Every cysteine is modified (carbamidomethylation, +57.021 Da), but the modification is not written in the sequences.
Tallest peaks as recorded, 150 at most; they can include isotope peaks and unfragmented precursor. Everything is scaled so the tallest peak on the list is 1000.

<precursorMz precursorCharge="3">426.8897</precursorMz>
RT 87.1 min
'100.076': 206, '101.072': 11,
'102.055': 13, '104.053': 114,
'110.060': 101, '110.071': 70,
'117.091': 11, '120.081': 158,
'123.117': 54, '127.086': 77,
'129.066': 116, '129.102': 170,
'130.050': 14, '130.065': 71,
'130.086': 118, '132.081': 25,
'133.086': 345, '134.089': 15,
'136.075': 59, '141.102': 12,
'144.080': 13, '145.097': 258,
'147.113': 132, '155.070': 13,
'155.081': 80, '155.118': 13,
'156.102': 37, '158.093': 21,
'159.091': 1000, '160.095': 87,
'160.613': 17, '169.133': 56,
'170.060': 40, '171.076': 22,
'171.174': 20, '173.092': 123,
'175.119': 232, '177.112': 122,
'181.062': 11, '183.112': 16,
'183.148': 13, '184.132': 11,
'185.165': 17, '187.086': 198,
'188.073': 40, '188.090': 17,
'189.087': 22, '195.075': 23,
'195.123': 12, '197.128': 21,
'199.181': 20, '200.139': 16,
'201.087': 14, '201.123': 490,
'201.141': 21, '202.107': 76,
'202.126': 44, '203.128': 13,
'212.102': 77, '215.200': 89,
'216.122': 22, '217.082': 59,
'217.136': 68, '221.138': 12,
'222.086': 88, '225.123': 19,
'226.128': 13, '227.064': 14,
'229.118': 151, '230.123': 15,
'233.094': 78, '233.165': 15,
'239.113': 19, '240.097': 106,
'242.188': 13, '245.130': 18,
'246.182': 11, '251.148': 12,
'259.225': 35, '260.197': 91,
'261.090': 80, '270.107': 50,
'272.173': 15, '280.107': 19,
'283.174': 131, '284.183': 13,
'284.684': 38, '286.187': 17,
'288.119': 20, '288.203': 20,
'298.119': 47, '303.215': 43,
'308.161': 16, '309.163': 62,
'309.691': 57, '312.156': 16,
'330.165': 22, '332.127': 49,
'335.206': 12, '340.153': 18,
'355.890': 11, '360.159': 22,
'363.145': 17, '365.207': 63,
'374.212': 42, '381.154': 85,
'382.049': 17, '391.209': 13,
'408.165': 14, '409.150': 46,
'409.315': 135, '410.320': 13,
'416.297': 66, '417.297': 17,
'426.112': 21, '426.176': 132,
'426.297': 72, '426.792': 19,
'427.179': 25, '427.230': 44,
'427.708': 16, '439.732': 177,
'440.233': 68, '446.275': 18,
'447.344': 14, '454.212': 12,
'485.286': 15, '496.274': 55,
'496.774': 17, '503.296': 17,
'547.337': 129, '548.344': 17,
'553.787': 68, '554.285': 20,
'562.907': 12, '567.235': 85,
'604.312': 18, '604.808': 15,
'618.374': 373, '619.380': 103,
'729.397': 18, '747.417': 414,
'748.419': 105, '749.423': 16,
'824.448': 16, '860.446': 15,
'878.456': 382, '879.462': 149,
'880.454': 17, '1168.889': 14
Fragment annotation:
  175.119 y1 +R
  303.215 y2 +K
  416.297 y3 +L
  547.337 y4 +M
  618.374 y5 +A
  309.691 y5^2
  747.417 y6 +E
  374.212 y6^2
  878.456 y7 +M
  439.732 y7^2
  496.274 y8^2 +I
  553.787 y9^2 +D
  604.312 y10^2 +T
  173.092 b2 +AT
  288.119 b3 +D
  158.093 y1-17
  286.187 y2-17
  200.139 y3-17^2
  365.207 y6-18^2
  860.446 y7-18
  155.081 b2-18
  270.107 b3-18
  145.097 a2
  312.156 int(TDI-18)
  330.165 int(TDI)
  332.127 int(MEA)
  360.159 int(DIM)
  102.055 immonium E
  104.053 immonium M
  417.297 y3 13C
  440.233 y7^2 13C
  496.774 y8^2 13C
  548.344 y4 13C
  554.285 y9^2 13C
  619.380 y5 13C
  748.419 y6 13C
  749.423 y6 13C2
  879.462 y7 13C
Best hit: ATDIMEAMLKR
ID confidence: 0.99
Chemical formula: C53H95N15O17S2
Calculated mass: 1277.6472 Da
Precursor error: +0.1 ppm
Intensity explained: 34%
Protein's organism: Homo sapiens
Stretches of unproven order: none

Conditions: Source organism: Homo sapiens. Fragmentation | HCD.